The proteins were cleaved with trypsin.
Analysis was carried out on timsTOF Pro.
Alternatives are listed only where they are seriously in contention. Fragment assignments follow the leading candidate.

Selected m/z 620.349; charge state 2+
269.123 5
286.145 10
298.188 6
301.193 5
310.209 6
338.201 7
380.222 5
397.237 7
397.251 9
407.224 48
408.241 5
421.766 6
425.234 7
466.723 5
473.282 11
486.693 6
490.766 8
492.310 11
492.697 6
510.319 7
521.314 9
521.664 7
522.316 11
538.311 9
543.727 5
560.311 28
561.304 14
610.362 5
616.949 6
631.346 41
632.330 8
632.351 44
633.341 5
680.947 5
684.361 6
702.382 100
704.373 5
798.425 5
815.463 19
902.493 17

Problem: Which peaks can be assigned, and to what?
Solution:
ion	m/z
y4	473.282
y5	560.311
y6	631.346
y7	702.382
y8	815.463
y8²⁺	408.241
y9	902.493
b3	338.201
b4	425.234
b5	538.311
y2-NH3	286.145
y7-H2O	684.361
y8-NH3	798.425
b4-H2O	407.224
a3	310.209
a4	397.237

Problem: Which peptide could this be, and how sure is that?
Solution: [Gln->pyro-Glu]-QLLSLAASGIQR
Confidence: probable
Alternatives: [Gln->pyro-Glu]-QLLSLAASGLQR, unlikely

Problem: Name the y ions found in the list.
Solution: y4, y5, y6, y7, y8 and y9.

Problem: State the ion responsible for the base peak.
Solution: The peak at m/z 702.382 belongs to y7, i.e. the last 7 residues (AASGIQR), charge 1+.